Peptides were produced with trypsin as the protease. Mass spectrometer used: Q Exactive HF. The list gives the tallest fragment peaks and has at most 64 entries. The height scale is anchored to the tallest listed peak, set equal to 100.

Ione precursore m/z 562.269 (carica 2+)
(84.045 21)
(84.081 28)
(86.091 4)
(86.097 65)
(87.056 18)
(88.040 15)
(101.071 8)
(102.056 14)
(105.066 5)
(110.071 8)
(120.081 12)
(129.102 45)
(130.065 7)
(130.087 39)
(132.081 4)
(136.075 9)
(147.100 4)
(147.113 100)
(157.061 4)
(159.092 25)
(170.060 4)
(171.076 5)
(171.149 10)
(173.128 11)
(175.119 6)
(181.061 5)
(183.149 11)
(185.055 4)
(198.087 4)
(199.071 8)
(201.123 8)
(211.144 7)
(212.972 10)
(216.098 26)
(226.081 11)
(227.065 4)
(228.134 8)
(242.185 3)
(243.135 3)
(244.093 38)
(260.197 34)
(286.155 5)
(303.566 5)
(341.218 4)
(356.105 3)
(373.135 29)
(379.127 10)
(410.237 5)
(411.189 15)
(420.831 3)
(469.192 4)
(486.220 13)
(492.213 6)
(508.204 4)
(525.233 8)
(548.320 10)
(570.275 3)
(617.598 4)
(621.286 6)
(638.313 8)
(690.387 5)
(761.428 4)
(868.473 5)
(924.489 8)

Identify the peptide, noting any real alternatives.
NEEILNC(+47.98)LK
How sure: 90%
Other candidates: none close

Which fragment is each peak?
147.113 y(1)
260.197 y(2)
411.189 y(3)
525.233 y(4)
638.313 y(5)
244.093 b(2)
373.135 b(3)
486.220 b(4)
129.102 y(1)-H2O
130.087 y(1)-NH3
242.185 y(2)-H2O
508.204 y(4)-NH3
621.286 y(5)-NH3
226.081 b(2)-H2O
227.065 b(2)-NH3
356.105 b(3)-NH3
469.192 b(4)-NH3
87.056 a(1)
216.098 a(2)
228.134 int LN
243.135 int EI
341.218 int ILN
379.127 int LNC(+47.98)
492.213 int ILNC(+47.98)
84.045 imm. E-H2O
84.081 imm. K-NH3
86.097 imm. L/I
102.056 imm. E

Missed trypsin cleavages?
Missed cleavages: none.

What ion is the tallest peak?
m/z 147.113 corresponds to y(1), i.e. the last residue (K), charge 1+.

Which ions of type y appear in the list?
y1, y2, y3, y4 and y5.

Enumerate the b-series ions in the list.
b2, b3 and b4.